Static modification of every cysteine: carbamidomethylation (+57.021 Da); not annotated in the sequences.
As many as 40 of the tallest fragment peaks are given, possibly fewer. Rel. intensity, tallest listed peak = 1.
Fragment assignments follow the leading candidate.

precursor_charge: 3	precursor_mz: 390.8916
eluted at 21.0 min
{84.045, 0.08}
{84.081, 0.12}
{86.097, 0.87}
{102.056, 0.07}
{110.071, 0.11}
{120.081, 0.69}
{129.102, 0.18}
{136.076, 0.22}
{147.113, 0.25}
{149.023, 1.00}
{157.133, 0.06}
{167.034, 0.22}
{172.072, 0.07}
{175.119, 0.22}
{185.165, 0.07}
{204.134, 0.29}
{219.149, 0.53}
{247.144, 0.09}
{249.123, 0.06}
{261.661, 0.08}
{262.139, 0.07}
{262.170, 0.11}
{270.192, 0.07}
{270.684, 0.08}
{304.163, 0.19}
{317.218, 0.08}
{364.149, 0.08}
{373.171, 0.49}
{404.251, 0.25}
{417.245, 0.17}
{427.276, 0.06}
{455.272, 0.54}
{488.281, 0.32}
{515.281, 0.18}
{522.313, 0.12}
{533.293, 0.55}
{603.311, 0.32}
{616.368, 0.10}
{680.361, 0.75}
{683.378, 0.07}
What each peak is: 175.119 = y1 +R; 304.163 = y2 +E; 417.245 = y3 +L; 488.281 = y4 +A; 603.311 = y5 +D; 270.192 = b2 +IR; 455.272 = b4 +GQ; 683.378 = b6 +ID; 427.276 = a4; 84.045 = imm E-H2O; 86.097 = imm L/I; 102.056 = imm E
Sequence: IRGQIDALER
Estimated probability: 0.99
Elemental formula: C49H87N17O16; Intensity explained: 30%; Bond coverage: 7 of 9

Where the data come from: Proteins were cut into peptides with trypsin. The data come from Q Exactive Plus.